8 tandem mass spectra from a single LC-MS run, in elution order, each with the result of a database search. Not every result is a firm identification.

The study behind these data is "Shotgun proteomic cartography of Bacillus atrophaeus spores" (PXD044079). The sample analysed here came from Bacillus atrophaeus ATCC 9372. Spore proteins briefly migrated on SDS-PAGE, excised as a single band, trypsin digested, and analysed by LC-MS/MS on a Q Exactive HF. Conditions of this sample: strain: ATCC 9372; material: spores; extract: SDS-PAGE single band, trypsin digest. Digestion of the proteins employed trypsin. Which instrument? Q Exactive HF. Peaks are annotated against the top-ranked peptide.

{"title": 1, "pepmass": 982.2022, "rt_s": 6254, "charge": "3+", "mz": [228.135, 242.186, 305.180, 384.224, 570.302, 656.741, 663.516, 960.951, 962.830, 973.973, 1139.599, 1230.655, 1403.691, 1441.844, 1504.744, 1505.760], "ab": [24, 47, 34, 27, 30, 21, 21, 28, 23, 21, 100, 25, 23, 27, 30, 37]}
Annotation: 305.180 is y3; 1139.599 is y11; 570.302 is y11^2; 1403.691 is y13; 1504.744 is y14; 242.186 is b2; 1505.760 is y14+i
First choice: LKQVFLNLANNALTYTPEHGTVTISAK picked at isotope +1
P(correct): 50%
Close rivals: other (confidence 50%)
Precursor neutral mass: 2943.585 Da (M+1 peak)

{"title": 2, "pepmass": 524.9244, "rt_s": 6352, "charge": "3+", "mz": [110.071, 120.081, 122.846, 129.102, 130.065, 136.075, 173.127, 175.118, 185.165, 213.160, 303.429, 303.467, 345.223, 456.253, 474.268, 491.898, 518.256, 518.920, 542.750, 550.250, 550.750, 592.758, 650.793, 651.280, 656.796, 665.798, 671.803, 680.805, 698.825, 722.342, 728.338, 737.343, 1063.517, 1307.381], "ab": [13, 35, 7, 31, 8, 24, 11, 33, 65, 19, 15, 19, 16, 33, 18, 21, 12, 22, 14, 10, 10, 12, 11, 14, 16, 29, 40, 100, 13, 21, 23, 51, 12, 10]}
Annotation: 175.118 is y1; 345.223 is y3; 474.268 is y4; 542.750 is y10^2; 680.805 is y12^2; 737.343 is y13^2; 491.898 is y13^3; 213.160 is b2; 456.253 is y4-H2O; 671.803 is y12-H2O^2; 728.338 is y13-H2O^2; 185.165 is a2; 518.920 is precursor-H2O^3; 120.081 is F immonium
First choice: VLFEISGVSEEVAR and a calcium ion in place of two protons (+37.947 Da), position not fixed by the fragments
P(correct): 40%
Close rivals: other (confidence 60%)
Precursor neutral mass: 1571.751 Da

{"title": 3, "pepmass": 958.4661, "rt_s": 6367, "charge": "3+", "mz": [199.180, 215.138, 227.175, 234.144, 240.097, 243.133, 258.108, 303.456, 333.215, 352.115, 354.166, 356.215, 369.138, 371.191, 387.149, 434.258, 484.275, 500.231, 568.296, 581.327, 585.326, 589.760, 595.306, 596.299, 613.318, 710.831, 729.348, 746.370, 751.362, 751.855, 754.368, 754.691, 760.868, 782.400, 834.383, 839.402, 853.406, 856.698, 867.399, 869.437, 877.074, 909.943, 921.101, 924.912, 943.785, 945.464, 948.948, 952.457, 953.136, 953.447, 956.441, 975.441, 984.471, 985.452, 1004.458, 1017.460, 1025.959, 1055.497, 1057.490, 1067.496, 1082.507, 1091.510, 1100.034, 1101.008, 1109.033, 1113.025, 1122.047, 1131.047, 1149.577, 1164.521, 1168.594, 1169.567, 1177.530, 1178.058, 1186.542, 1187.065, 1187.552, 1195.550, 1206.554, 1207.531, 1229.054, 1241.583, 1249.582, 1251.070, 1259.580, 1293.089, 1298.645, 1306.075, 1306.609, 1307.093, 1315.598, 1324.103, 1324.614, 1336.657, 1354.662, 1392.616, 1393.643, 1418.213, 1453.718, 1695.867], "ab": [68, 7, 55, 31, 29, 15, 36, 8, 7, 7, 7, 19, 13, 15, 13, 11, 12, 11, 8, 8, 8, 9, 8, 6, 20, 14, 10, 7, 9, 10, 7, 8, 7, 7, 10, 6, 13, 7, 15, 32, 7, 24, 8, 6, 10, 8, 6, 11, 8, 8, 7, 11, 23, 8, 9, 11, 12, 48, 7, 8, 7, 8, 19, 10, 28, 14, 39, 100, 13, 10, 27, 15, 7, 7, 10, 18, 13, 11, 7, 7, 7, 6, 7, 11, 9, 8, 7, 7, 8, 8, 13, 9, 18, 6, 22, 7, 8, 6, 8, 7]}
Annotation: 234.144 is y2; 333.215 is y3; 434.258 is y4; 581.327 is y5; 782.400 is y7; 869.437 is y8; 984.471 is y9; 1055.497 is y10; 1168.594 is y11; 1354.662 is y12; 1453.718 is y13; 1695.867 is y16; 924.912 is y17^2; 975.441 is y18^2; 1025.959 is y19^2; 1082.507 is y20^2; 1131.047 is y21^2; 1195.550 is y22^2; 1259.580 is y23^2; 1324.103 is y24^2; 227.175 is b2; 356.215 is b3; 484.275 is b4; 613.318 is b5; 710.831 is b13^2; 853.406 is b15^2; 909.943 is b16^2; 945.464 is b17^2; 1336.657 is y12-H2O; 1017.460 is y19-NH3^2; 1122.047 is y21-H2O^2; 1186.542 is y22-H2O^2; 1187.065 is y22-NH3^2; 1251.070 is y23-NH3^2; 1315.598 is y24-NH3^2; 595.306 is b5-H2O; 596.299 is b5-NH3; 751.362 is b14-H2O^2; 751.855 is b14-NH3^2; 199.180 is a2; 952.457 is precursor-H2O^3; 215.138 is internal-IT; 240.097 is internal-EQ-H2O; 243.133 is internal-LE; 258.108 is internal-EQ; 369.138 is internal-EQE-H2O; 371.191 is internal-LEQ; 387.149 is internal-EQE; 500.231 is internal-LEQE; 1324.614 is y24^2+i
First choice: LLEQEPITTDGGKVWIADSSNFTVSK + a calcium ion in place of two protons (+37.947 Da) (site open)
P(correct): 90%
Precursor neutral mass: 2872.376 Da

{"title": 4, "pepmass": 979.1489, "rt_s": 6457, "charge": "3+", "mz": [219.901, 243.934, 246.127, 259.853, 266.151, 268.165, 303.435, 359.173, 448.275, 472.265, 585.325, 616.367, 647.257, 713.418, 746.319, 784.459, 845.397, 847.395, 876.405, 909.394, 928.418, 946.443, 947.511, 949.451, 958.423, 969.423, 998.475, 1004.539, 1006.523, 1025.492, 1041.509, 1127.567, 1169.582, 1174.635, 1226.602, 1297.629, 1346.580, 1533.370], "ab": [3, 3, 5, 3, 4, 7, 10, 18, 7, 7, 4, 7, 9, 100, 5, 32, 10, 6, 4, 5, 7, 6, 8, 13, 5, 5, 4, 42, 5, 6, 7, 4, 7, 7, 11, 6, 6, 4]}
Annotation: 448.275 is y4; 616.367 is y6; 713.418 is y7; 784.459 is y8; 947.511 is y9; 1004.539 is y10; 1174.635 is y12; 359.173 is b3; 472.265 is b4; 746.319 is b7; 845.397 is b8; 946.443 is b9; 1041.509 is b10-H2O; 1169.582 is b11-H2O; 266.151 is internal-APP
First choice: VVC[+57.0215]IGC[+57.0215]GVTIQTEDNNGLGYAPPASLTK picked at isotope +1
P(correct): 65%
Close rivals: VVC[+57.0215]IGC[+57.0215]GVTIQTEDNN[+0.9840]GLGYAPPASLTK (confidence 20%); other (confidence 15%)
Precursor neutral mass: 2934.425 Da (M+1 peak)

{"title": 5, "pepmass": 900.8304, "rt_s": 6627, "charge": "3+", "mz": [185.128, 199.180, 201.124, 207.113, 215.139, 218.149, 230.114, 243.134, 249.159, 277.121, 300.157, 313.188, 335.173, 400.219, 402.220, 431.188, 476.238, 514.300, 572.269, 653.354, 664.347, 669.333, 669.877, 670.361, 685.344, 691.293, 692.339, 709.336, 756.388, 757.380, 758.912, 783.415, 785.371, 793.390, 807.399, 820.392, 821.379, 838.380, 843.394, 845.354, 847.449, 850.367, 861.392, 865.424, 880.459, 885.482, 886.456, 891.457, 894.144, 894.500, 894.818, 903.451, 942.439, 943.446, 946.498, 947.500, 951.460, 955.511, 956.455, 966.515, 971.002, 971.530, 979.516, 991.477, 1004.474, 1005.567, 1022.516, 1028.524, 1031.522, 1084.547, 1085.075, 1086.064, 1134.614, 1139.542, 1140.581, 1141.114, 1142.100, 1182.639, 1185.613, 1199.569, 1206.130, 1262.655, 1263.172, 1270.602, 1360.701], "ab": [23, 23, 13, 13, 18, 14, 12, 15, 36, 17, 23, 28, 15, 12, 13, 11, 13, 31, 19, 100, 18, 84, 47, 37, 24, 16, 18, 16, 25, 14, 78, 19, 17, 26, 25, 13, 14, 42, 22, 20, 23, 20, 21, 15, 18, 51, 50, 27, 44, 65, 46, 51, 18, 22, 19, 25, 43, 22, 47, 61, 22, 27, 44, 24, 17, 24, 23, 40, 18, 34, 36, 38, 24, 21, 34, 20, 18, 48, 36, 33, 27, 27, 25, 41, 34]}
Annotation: 1005.567 is y9; 1134.614 is y10; 1360.701 is y12; 758.912 is y13^2; 979.516 is y17^2; 185.128 is b2; 313.188 is b3; 400.219 is b4; 1182.639 is b11; 669.877 is b12^2; 847.449 is b15^2; 947.500 is b17^2; 1206.130 is b22^2; 1262.655 is b23^2; 402.220 is y3-NH3; 885.482 is y15-H2O^2; 971.002 is y17-NH3^2; 1028.524 is y18-NH3^2; 1085.075 is y19-NH3^2; 1141.114 is y20-H2O^2; 894.500 is b9-NH3; 894.144 is precursor-H2O^3; 300.157 is internal-LDA
First choice: ALQSILDAVRDRPEETVVSTVMLR picked at isotope +2
P(correct): 90%
Calculated mass: 2697.4483 Da
Precursor neutral mass: 2699.469 Da (M+2 peak)

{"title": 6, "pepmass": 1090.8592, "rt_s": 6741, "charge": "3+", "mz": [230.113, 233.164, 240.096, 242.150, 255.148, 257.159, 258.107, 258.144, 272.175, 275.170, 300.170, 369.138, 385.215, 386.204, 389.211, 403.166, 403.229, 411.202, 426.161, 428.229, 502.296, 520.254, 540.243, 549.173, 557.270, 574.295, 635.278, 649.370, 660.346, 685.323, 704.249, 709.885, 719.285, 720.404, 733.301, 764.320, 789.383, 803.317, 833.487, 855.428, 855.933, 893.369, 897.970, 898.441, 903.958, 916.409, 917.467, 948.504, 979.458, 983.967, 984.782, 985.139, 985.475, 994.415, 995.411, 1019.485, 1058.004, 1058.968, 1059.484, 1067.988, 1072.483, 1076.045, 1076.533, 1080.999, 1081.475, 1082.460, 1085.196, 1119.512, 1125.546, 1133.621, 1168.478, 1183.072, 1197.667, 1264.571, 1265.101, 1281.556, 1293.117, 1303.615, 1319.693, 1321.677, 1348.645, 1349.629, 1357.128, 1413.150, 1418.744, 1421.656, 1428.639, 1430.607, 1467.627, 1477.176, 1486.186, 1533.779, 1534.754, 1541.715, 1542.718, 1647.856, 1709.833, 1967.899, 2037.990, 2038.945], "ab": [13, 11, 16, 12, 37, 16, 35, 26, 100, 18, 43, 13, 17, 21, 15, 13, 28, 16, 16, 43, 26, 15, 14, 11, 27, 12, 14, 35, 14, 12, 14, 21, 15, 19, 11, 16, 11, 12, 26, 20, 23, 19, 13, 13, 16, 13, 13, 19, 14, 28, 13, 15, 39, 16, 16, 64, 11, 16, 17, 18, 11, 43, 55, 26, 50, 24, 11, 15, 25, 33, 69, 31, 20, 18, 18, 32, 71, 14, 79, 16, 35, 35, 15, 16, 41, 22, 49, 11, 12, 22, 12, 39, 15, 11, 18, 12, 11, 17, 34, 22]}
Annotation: 275.170 is y2; 403.229 is y3; 502.296 is y4; 649.370 is y5; 720.404 is y6; 833.487 is y7; 948.504 is y8; 1133.621 is y10; 1319.693 is y12; 660.346 is y12^2; 1418.744 is y13; 709.885 is y13^2; 1533.779 is y14; 903.958 is y16^2; 983.967 is y17^2; 2037.990 is y18; 1019.485 is y18^2; 1076.045 is y19^2; 1125.546 is y20^2; 1183.072 is y21^2; 1293.117 is y23^2; 1357.128 is y24^2; 1421.656 is y25^2; 300.170 is b2; 428.229 is b3; 557.270 is b4; 685.323 is b5; 1119.512 is b9; 1303.615 is b11; 257.159 is y2-H2O; 258.144 is y2-NH3; 385.215 is y3-H2O; 386.204 is y3-NH3; 1348.645 is y24-NH3^2; 1413.150 is y25-NH3^2; 1477.176 is y26-NH3^2; 411.202 is b3-NH3; 540.243 is b4-NH3; 272.175 is a2; 230.113 is internal-QE-CO; 240.096 is internal-QE-H2O; 242.150 is internal-LQ; 258.107 is internal-QE; 549.173 is internal-C[+57.0215]C[+57.0215]LD
First choice: WLQEQGYDVIAC[+57.0215]C[+57.0215]LDVGEGKDLAFVQQK picked at isotope +1
P(correct): 99%
Calculated mass: 3268.5533 Da
Precursor neutral mass: 3269.556 Da (M+1 peak)

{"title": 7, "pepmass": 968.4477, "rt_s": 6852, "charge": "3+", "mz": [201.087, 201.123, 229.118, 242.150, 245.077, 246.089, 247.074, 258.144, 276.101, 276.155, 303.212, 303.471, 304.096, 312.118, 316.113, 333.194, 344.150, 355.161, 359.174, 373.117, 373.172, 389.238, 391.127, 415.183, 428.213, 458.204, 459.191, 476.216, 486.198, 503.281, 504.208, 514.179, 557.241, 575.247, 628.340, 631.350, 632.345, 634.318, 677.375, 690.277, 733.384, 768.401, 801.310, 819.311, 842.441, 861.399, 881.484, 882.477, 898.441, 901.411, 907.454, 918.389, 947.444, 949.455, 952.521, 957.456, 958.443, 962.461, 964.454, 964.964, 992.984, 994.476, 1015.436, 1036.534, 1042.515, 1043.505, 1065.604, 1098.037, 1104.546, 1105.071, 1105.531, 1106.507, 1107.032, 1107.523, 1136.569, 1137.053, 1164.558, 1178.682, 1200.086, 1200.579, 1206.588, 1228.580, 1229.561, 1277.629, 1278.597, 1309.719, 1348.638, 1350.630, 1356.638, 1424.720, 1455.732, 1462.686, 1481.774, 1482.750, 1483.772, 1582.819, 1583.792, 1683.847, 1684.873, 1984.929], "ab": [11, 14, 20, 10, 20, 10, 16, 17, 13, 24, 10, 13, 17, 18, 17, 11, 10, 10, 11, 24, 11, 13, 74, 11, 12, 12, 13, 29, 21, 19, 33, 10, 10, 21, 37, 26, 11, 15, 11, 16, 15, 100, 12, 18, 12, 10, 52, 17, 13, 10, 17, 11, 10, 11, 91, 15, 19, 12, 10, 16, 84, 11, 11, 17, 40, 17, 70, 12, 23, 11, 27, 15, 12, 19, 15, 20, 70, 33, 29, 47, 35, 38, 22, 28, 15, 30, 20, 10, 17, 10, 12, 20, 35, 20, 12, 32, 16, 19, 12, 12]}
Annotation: 276.155 is y2; 389.238 is y3; 503.281 is y4; 631.350 is y5; 768.401 is y6; 881.484 is y7; 952.521 is y8; 1065.604 is y9; 1178.682 is y10; 1309.719 is y11; 1481.774 is y13; 1582.819 is y14; 1683.847 is y15; 842.441 is y15^2; 1984.929 is y18; 992.984 is y18^2; 1042.515 is y19^2; 1107.032 is y20^2; 1164.558 is y21^2; 1200.086 is y22^2; 276.101 is b3; 391.127 is b4; 504.208 is b5; 575.247 is b6; 690.277 is b7; 819.311 is b8; 918.389 is b9; 258.144 is y2-H2O; 898.441 is y16-NH3^2; 1098.037 is y20-H2O^2; 373.117 is b4-H2O; 486.198 is b5-H2O; 557.241 is b6-H2O; 801.310 is b8-H2O; 476.216 is a5; 201.123 is internal-DL-CO; 229.118 is internal-DL; 245.077 is internal-DE; 247.074 is internal-MD; 304.096 is internal-GMD; 316.113 is internal-ADE; 415.183 is internal-DLAD; 1200.579 is y22^2+i
First choice: SGMDLADEVGDETTGDMLLAIHQNIEK picked at isotope +1
P(correct): 90%
Calculated mass: 2901.3372 Da
Precursor neutral mass: 2902.321 Da (M+1 peak)

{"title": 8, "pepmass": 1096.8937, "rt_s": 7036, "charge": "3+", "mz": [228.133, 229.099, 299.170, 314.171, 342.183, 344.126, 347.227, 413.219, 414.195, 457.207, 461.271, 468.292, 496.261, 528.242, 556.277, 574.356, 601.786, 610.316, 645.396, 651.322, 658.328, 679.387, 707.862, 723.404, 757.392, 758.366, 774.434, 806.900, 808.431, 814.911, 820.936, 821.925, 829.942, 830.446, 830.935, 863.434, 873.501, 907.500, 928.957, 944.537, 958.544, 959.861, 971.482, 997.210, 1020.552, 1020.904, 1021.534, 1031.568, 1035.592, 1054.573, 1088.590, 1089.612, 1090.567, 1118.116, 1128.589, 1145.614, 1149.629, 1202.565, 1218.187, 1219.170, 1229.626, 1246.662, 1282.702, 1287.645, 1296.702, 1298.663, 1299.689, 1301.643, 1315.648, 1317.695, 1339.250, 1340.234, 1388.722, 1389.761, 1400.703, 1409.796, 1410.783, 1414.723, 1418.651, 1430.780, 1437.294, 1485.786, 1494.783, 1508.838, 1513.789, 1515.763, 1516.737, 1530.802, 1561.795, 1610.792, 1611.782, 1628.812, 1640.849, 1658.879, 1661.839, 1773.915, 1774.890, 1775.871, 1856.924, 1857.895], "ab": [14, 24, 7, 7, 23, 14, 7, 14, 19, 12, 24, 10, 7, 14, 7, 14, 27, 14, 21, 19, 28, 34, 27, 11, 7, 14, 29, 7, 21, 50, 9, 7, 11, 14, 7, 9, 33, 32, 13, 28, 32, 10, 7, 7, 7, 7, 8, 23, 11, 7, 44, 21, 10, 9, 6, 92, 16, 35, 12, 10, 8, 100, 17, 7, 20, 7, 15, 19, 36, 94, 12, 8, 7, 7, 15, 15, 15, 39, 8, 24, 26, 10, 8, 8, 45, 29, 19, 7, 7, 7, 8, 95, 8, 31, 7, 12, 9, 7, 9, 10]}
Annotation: 347.227 is y3; 461.271 is y4; 574.356 is y5; 645.396 is y6; 774.434 is y7; 873.501 is y8; 944.537 is y9; 1031.568 is y10; 1088.590 is y11; 1145.614 is y12; 1246.662 is y13; 1317.695 is y14; 1430.780 is y15; 1658.879 is y17; 829.942 is y17^2; 1773.915 is y18; 1202.565 is b10; 601.786 is b10^2; 1315.648 is b11; 658.328 is b11^2; 1414.723 is b12; 707.862 is b12^2; 1513.789 is b13; 757.392 is b13^2; 1628.812 is b14; 814.911 is b14^2; 863.434 is b15^2; 928.957 is b16^2; 1128.589 is y12-NH3; 1229.626 is y13-NH3; 1299.689 is y14-H2O; 1640.849 is y17-H2O; 820.936 is y17-H2O^2; 1610.792 is b14-H2O; 1611.782 is b14-NH3; 1485.786 is a13; 228.133 is internal-IN; 229.099 is internal-PM; 299.170 is internal-AIN; 314.171 is internal-VVD; 342.183 is internal-PML; 344.126 is internal-DPM; 413.219 is internal-PMLA; 457.207 is internal-DPML; 830.446 is y17^2+i
First choice: LPSDVEEREFIVVDPMLATGGSAVEAINSLK picked at isotope +2
P(correct): 90%
Calculated mass: 3285.6803 Da
Precursor neutral mass: 3287.659 Da (M+2 peak)